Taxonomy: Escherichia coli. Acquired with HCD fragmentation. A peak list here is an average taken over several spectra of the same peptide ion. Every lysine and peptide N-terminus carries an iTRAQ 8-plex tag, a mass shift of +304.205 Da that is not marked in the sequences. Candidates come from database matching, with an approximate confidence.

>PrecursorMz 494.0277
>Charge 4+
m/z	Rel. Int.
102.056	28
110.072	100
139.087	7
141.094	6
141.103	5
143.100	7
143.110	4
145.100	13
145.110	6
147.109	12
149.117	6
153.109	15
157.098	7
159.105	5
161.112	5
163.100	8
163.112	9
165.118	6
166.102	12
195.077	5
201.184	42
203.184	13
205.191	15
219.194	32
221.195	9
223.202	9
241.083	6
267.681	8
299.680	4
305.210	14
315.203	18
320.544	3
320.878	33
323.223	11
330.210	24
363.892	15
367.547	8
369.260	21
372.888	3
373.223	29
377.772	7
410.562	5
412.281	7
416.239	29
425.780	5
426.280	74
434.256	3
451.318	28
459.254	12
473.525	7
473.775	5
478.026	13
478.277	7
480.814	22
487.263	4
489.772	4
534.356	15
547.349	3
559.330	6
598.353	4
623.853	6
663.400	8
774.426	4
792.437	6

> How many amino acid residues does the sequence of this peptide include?
The peptide has 8 residues.

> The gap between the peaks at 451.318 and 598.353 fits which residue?
For a gap of 147.035, the match is methionine (M) with oxidation, with residue mass 147.035.

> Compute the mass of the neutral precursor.
Taking the proton mass 1.00728 off the m/z and then multiplying by 4 gives 1972.082 Da.

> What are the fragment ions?
451.318 is y1 +K, 598.353 is y2 +M(+15.99), 299.680 is y2^2, 369.260 is b1^2 +K, 426.280 is b2^2 +N, 330.210 is b3^3 +H, 559.330 is b4^2 +E, 373.223 is b4^3, 623.853 is b5^2 +E, 416.239 is b5^3, 459.254 is b6^3 +E, 534.356 is y2-CH4SO, 267.681 is y2-CH4SO^2, 663.400 is y3-CH4SO, 792.437 is y4-CH4SO, 478.026 is precursor-CH4SO^4, 489.772 is precursor-NH3^4, 102.056 is E immonium, 110.072 is H immonium, 305.210 is whole tag, 478.277 is precursor-CH4SO^4 13C

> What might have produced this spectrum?
KNHEEEM(+15.99)K
Reliability: 99%